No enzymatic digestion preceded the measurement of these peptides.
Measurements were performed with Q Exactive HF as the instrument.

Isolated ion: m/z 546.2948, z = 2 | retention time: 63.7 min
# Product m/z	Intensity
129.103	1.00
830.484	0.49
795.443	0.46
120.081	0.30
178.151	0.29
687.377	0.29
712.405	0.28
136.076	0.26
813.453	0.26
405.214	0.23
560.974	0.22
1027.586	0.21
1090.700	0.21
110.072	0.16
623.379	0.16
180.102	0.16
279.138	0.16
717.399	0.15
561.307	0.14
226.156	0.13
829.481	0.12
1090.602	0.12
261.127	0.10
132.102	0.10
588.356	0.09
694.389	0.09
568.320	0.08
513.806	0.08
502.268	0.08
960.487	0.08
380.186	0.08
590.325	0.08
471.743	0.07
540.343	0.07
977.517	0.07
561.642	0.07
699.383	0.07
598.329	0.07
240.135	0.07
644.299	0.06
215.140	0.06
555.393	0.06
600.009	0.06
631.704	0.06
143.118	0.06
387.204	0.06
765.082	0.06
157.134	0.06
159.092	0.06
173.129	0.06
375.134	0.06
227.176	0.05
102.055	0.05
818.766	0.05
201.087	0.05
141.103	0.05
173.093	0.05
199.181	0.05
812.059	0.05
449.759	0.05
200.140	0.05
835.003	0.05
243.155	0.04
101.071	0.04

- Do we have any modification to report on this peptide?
  Yes, the following: oxidation on M8.

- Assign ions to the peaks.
  - 132.102: y1 +L
- 279.138: y2 +M[Oxidation]
- 380.186: y3 +T
- 590.325: y5 +PL
- 687.377: y6 +P
- 405.214: b3 +KEF
- 502.268: b4 +P
- 712.405: b6 +PL
- 813.453: b7 +T
- 960.487: b8 +M[Oxidation]
- 215.140: y2-64
- 261.127: y2-18
- 623.379: y6-64
- 240.135: b2-18
- 387.204: b3-18
- 694.389: b6-18
- 795.443: b7-18
- 471.743: b8-18^2
- 102.055: imm(E)
- 120.081: imm(F)

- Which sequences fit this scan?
  KEFPPLTM[Oxidation]L
How sure: 0.99

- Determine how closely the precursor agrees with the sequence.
  Against the calculated m/z of 546.2939, the error is +1.6 ppm.

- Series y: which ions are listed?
  y1, y2, y3, y5 and y6.

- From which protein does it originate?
  Suppressor of tumorigenicity 7 protein-like (ST7L, Q8TDW4), residues 321 to 329.

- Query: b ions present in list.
  b3, b4, b6, b7 and b8.